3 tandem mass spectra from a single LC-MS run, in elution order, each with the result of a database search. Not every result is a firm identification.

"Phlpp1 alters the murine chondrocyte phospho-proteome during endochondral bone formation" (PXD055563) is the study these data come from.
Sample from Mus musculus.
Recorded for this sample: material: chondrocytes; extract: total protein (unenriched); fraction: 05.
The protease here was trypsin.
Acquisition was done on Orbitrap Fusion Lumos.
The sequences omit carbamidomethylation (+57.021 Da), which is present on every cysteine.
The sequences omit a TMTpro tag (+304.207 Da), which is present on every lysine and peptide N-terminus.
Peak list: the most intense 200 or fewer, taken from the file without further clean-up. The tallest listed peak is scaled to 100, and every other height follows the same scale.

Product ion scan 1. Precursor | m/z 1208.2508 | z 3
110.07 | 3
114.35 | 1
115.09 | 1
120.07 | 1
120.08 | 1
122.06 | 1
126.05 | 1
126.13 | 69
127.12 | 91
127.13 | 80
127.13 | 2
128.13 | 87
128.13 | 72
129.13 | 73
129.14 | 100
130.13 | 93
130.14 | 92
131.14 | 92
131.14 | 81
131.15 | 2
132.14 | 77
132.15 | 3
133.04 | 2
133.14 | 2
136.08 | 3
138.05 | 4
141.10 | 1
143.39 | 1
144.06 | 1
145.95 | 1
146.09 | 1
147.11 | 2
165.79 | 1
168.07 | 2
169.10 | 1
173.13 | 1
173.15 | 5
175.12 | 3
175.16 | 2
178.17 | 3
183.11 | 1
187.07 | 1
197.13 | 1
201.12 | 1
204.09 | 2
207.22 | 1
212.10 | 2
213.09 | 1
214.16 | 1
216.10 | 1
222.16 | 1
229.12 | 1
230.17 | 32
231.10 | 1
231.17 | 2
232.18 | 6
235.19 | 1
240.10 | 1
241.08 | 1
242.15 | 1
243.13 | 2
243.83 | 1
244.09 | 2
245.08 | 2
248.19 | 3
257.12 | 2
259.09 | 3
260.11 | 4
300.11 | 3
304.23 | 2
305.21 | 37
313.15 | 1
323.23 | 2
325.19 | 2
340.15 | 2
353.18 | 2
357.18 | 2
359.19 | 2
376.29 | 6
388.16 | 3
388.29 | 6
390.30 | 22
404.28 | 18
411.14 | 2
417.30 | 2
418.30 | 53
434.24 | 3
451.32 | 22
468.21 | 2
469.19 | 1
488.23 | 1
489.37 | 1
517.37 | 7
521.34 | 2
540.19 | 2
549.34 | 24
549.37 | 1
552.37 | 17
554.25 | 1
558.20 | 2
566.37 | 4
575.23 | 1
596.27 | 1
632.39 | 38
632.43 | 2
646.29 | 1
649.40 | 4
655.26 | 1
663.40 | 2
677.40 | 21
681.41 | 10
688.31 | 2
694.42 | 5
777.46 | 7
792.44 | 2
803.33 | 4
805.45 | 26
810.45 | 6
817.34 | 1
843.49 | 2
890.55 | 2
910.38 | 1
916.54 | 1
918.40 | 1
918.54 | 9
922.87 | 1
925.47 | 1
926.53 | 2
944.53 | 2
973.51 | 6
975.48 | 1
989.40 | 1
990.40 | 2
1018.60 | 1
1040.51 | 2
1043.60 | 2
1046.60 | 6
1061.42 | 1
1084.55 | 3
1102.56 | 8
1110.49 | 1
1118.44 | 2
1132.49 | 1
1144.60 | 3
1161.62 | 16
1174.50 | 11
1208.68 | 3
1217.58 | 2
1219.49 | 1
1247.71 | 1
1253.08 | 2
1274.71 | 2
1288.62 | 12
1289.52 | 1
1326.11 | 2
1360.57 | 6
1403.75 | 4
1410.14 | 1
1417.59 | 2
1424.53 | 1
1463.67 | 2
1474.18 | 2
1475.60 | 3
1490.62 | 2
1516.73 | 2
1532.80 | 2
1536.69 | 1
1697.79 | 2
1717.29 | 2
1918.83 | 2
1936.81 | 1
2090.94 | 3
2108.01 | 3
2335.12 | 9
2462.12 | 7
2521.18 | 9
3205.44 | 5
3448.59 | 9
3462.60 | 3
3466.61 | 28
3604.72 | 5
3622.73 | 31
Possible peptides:
- LMQQLQDLEECREELDADEYEETK [99%]
Modified residues: only the fixed ones | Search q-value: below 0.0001 | From protein: Protein LZIC (Lzic, Q8K3C3) | Position in protein: 23-46 | Organism: Mus musculus
Peak identities:
126.13  reporter
127.12  reporter
127.13  reporter
127.13  reporter
128.13  reporter
128.13  reporter
129.13  reporter
129.14  reporter
130.13  reporter
130.14  reporter
131.14  reporter
131.14  reporter
131.15  reporter
132.14  reporter
132.15  reporter
133.04  imm(C(cam))
133.14  reporter
136.08  imm(Y)
187.07  int(DA)
201.12  int(DL-CO)
213.09  int(ET-H2O)
214.16  int(QL-CO)
216.10  int(QD-CO)
229.12  int(DL)
231.10  int(ET)
241.08  int(EE-H2O)
242.15  int(QL)
243.13  int(LE)
244.09  int(QD)
245.08  int(DE)
257.12  int(QQ)
259.09  int(EE)
260.11  int(MQ)
305.21  intact tag
357.18  int(LQD)
388.16  int(MQQ)
390.30  a1
418.30  b1
451.32  y1
521.34  a2
549.34  b2
552.37  y2
575.23  int(EECR)
649.40  a3
663.40  y3-H2O
677.40  b3
681.41  y3
777.46  a4
792.44  y4-H2O
805.45  b4
810.45  y4
890.55  a5
918.54  b5
973.51  y5
1018.60  a6
1046.60  b6
1084.55  y6-H2O
1102.56  y6
1110.49  y15 2+
1144.60  b7-NH3
1161.62  b7
1217.58  y7
1274.71  b8
1288.62  y8
1403.75  b9
1516.73  y10
1532.80  b10
2090.94  y14
2335.12  b16
2462.12  y17
2521.18  b18
3205.44  y23
3622.73  p

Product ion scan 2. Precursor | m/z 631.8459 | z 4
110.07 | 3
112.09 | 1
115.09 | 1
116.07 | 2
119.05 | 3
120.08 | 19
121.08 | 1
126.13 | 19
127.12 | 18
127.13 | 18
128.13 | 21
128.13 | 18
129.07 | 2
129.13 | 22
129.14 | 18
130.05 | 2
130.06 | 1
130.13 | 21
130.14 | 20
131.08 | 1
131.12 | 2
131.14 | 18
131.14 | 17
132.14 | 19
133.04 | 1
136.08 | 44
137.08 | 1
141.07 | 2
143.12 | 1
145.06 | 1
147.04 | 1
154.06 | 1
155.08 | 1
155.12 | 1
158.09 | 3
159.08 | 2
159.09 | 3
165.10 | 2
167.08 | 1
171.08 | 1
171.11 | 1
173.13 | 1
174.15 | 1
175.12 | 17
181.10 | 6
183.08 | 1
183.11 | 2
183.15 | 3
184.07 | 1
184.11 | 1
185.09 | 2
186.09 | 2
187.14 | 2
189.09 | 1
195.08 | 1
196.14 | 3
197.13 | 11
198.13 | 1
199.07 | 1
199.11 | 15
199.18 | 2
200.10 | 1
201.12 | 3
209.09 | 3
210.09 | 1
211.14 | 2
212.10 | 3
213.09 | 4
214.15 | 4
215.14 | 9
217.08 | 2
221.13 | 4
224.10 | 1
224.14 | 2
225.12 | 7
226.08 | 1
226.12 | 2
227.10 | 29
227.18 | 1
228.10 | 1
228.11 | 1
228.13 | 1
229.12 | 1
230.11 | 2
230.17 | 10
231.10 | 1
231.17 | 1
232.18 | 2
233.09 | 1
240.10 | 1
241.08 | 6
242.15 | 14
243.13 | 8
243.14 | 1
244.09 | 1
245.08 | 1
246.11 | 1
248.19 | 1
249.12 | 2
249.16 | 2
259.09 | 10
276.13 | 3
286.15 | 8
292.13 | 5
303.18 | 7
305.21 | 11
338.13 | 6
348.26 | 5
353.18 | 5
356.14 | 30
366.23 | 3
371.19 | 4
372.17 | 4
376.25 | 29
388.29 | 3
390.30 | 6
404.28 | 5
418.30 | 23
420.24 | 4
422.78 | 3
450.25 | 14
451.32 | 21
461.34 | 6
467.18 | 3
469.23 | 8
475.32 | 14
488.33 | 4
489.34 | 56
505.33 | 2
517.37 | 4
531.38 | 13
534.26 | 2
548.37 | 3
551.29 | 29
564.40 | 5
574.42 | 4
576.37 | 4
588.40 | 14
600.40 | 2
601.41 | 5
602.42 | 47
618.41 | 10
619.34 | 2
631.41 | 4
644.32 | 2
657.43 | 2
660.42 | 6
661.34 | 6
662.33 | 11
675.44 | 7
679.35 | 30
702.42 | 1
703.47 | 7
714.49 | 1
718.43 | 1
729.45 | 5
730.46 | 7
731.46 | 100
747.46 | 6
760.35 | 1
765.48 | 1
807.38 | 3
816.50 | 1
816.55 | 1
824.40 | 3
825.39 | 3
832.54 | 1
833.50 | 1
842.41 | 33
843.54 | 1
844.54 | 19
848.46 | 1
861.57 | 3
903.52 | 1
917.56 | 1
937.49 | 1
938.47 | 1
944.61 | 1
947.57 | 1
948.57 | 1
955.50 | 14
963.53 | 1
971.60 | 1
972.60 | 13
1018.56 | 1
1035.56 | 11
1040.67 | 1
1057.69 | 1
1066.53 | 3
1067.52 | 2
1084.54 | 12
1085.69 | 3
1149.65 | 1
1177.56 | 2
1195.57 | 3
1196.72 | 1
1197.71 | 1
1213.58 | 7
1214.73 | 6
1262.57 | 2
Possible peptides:
- ALLELQLEPEELYQTFQR [50%]
- ALLELQLEPEEIYQTFQR [50%]
Peak identities (top candidate):
112.09  imm(R-NH3)
120.08  imm(F)
121.08  imm(F) 13C
126.13  reporter
127.12  reporter
127.13  reporter
128.13  reporter
128.13  reporter
129.13  reporter
129.14  reporter
130.13  reporter
130.14  reporter
131.14  reporter
131.14  reporter
132.14  reporter
136.08  imm(Y)
137.08  imm(Y) 13C
158.09  y1-NH3
175.12  y1
199.11  int(EP-CO)
199.18  int(LL-CO)
209.09  int(EP-H2O)
212.10  int(QT-H2O)
214.15  int(LQ-CO)
215.14  int(LE-CO)
221.13  int(TF-CO)
225.12  int(LE-H2O)
227.10  int(EP)
227.18  int(LL)
228.11  int(EP) 13C
230.11  int(QT)
231.10  int(EE-CO)
241.08  int(EE-H2O)
242.15  int(LQ)
243.13  int(LE)
249.12  int(TF)
259.09  int(EE)
276.13  int(FQ)
286.15  y2-NH3
292.13  int(YQ)
303.18  y2
305.21  intact tag
338.13  int(EPE-H2O)
348.26  a1
353.18  int(ELQ-H2O)
356.14  int(EPE)
371.19  int(ELQ)
372.17  int(EEL)
376.25  b1
450.25  y3
461.34  a2
469.23  int(LEPE)
489.34  b2
534.26  y4-NH3
551.29  y4
574.42  a3
602.42  b3
661.34  y5-H2O
662.33  y5-NH3
679.35  y5
703.47  a4
731.46  b4
760.35  int(PEELYQ)
816.55  a5
824.40  y6-H2O
825.39  y6-NH3
842.41  y6
844.54  b5
937.49  y7-H2O
938.47  y7-NH3
944.61  a6
955.50  y7
972.60  b6
1057.69  a7
1066.53  y8-H2O
1067.52  y8-NH3
1084.54  y8
1085.69  b7
1195.57  y9-H2O
1196.72  b8-H2O
1197.71  b8-NH3
1213.58  y9
1214.73  b8

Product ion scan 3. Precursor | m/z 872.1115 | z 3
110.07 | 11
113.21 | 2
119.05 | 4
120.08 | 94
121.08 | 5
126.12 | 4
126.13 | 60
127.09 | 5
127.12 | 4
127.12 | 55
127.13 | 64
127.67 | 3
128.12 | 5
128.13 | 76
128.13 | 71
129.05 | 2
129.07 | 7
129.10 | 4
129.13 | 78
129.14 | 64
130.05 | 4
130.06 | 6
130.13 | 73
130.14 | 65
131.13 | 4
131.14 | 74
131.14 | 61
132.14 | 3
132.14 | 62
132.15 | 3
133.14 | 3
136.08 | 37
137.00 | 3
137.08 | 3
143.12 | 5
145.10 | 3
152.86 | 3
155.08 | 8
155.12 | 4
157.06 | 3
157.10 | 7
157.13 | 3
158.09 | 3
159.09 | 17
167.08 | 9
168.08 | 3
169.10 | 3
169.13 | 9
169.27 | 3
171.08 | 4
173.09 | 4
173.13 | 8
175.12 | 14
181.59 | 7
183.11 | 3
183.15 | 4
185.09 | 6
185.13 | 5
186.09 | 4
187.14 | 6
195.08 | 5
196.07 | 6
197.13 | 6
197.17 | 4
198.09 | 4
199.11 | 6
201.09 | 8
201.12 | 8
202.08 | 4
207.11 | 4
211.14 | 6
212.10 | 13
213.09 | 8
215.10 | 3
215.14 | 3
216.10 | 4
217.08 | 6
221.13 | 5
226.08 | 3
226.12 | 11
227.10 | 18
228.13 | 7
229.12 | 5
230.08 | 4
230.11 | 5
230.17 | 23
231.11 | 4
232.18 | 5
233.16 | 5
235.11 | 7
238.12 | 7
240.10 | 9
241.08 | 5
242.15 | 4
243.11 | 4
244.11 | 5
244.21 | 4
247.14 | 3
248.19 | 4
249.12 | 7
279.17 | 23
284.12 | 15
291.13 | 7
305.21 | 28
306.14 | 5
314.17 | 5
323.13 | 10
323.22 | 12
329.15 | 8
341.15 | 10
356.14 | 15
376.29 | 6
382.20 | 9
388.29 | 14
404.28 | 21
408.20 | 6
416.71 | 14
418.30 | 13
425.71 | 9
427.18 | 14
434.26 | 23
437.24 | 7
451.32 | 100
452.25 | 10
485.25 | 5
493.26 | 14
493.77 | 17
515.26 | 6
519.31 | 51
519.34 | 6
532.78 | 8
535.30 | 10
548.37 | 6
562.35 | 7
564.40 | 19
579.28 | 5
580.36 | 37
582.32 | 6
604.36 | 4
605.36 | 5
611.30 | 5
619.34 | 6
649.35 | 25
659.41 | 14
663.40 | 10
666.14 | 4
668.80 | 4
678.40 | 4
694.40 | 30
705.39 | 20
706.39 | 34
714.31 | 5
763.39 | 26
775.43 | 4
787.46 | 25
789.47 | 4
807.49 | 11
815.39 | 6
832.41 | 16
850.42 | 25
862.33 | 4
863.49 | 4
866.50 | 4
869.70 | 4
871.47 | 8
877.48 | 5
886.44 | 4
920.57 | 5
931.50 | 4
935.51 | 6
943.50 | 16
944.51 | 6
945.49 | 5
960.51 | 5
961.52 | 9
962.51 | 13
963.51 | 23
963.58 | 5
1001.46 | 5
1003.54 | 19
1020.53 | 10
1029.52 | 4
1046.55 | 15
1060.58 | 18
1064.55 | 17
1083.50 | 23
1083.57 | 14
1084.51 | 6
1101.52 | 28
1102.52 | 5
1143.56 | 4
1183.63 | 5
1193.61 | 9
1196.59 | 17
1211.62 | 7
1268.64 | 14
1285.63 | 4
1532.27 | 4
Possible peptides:
- ETNNSLTFGPEEALAEQTVFL [99%]
Modified residues: only the fixed ones | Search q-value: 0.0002
Peak identities:
120.08  imm(F)
121.08  imm(F) 13C
126.12  reporter
126.13  reporter
127.12  reporter
127.12  reporter
127.13  reporter
128.12  reporter
128.13  reporter
128.13  reporter
129.13  reporter
129.14  reporter
130.13  reporter
130.14  reporter
131.13  reporter
131.14  reporter
131.14  reporter
132.14  reporter
132.14  reporter
132.15  reporter
133.14  reporter
279.17  y2
284.12  int(GPE)
305.21  intact tag
306.14  int(TFG)
314.17  int(EAL)
329.15  int(AEQ)
356.14  int(PEE)
427.18  int(PEEA)
434.26  b1
535.30  b2
611.30  int(PEEALA)
649.35  b3
763.39  b4
832.41  b5-H2O
850.42  b5
935.51  a6
945.49  b6-H2O
963.51  b6
1046.55  b7-H2O
1064.55  b7
1183.63  a8
1193.61  b8-H2O
1211.62  b8
1268.64  b9